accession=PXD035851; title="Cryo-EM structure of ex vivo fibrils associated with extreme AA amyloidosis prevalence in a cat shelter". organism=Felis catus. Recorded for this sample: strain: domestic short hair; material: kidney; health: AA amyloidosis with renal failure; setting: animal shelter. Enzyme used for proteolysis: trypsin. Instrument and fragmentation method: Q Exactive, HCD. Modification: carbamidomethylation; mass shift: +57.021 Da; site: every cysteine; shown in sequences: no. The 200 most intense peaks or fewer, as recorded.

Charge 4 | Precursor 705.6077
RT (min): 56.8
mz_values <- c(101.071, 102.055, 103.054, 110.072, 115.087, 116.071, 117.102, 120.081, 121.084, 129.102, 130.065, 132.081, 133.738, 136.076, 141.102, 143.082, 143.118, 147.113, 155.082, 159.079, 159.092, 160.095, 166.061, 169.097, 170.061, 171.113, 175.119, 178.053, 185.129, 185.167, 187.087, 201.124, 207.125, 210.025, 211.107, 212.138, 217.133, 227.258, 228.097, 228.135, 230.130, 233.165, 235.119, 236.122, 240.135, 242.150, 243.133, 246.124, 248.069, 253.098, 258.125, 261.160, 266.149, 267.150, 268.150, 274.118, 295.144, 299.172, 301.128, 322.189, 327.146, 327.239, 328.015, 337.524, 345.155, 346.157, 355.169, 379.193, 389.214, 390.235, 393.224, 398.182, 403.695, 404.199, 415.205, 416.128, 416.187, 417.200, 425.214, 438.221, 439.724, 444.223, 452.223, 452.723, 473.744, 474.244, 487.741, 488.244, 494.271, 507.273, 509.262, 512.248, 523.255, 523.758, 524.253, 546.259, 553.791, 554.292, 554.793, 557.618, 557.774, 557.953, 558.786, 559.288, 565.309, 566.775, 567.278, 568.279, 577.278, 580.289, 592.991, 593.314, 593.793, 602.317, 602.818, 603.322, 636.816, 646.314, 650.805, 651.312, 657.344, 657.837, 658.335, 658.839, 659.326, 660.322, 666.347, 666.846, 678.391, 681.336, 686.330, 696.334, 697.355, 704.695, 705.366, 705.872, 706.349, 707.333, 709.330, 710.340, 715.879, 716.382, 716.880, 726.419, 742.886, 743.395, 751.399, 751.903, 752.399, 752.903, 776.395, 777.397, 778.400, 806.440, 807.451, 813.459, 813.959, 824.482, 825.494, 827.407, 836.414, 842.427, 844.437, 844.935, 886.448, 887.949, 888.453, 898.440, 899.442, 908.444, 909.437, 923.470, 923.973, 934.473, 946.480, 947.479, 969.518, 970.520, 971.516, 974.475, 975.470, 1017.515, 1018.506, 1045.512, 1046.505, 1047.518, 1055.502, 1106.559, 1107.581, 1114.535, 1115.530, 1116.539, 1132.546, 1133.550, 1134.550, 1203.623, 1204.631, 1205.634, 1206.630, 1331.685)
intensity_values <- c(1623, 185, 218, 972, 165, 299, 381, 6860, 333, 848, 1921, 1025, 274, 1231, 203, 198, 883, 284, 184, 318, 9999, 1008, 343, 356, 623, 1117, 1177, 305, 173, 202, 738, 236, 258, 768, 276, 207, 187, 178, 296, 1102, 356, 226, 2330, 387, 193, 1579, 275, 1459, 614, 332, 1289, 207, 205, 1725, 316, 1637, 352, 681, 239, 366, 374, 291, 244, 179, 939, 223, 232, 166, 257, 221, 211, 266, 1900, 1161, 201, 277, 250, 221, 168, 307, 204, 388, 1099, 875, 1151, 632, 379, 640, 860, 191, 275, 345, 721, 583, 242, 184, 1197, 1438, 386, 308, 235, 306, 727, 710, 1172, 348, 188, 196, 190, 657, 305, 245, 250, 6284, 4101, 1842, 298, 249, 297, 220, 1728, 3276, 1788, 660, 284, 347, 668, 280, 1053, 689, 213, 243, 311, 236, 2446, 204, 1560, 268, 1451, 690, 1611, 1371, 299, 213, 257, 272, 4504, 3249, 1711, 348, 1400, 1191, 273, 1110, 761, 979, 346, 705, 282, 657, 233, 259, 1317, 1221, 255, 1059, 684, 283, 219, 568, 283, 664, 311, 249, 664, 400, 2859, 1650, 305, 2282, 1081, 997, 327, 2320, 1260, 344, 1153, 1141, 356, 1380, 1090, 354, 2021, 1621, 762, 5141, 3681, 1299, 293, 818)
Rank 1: FFEREPPAASWAVQPHYQLATAFR (high)
Calculated monoisotopic mass: 2818.3980 Da | Precursor error: +1.3 ppm | Intensity explained: 77% | Cleavages seen: 21 of 23
Peak labels:
mz,ion
175.119,y1
322.189,y2
393.224,y3
494.271,y4
565.309,y5
678.391,y6
806.440,y7
969.518,y8
1106.559,y9
553.791,y9(2+)
1203.623,y10
602.317,y10(2+)
1331.685,y11
666.347,y11(2+)
715.879,y12(2+)
751.399,y13(2+)
844.437,y14(2+)
887.949,y15(2+)
923.470,y16(2+)
842.427,y22(3+)
295.144,b2
580.289,b4
709.330,b5
355.169,b5(2+)
403.695,b6(2+)
452.223,b7(2+)
974.475,b8
487.741,b8(2+)
1045.512,b9
523.255,b9(2+)
1132.546,b10
566.775,b10(2+)
593.314,y10-H2O(2+)
657.344,y11-H2O(2+)
657.837,y11-NH3(2+)
742.886,y13-NH3(2+)
1114.535,b10-H2O
557.774,b10-H2O(2+)
650.805,b11-H2O(2+)
686.330,b12-H2O(2+)
267.150,a2
681.336,a5
946.480,a8
1017.515,a9
115.087,int(AA-CO)
141.102,int(PA-CO)
143.082,int(AA)
143.118,int(AV-CO)
169.097,int(PA)
171.113,int(AV)
185.129,int(LA)
207.125,int(PH-CO)
228.135,int(VQ)
230.130,int(WA-CO)
235.119,int(PH)
240.135,int(PAA)
242.150,int(QL)
246.124,int(SW-CO)
258.125,int(WA)
266.149,int(PPA)
274.118,int(SW)
299.172,int(AVQ)
301.128,int(HY)
327.146,int(ASW-H2O)
345.155,int(ASW)
398.182,int(PHY)
444.223,int(SWAV)
512.248,int(EREP)
101.071,immonium Q
102.055,immonium E
110.072,immonium H
120.081,immonium F
136.076,immonium Y
159.092,immonium W
121.084,immonium F iso1
160.095,immonium W iso1
236.122,int(PH) iso1
268.150,a2 iso1
346.157,int(ASW) iso1
404.199,b6(2+) iso1
452.723,b7(2+) iso1
523.758,b9(2+) iso1
554.292,y9(2+) iso1
554.793,y9(2+) iso2
567.278,b10(2+) iso1
602.818,y10(2+) iso1
603.322,y10(2+) iso2
651.312,b11-H2O(2+) iso1
658.335,y11-NH3(2+) iso1
658.839,y11-NH3(2+) iso2
666.846,y11(2+) iso1
716.382,y12(2+) iso1
716.880,y12(2+) iso2
751.903,y13(2+) iso1
752.399,y13(2+) iso2
752.903,y13(2+) iso3
807.451,y7 iso1
844.935,y14(2+) iso1
888.453,y15(2+) iso1
923.973,y16(2+) iso1
947.479,a8 iso1
970.520,y8 iso1
971.516,y8 iso2
975.470,b8 iso1
1115.530,b10-H2O iso1
1116.539,b10-H2O iso2
1133.550,b10 iso1
1134.550,b10 iso2
1204.631,y10 iso1
1205.634,y10 iso2
1206.630,y10 iso3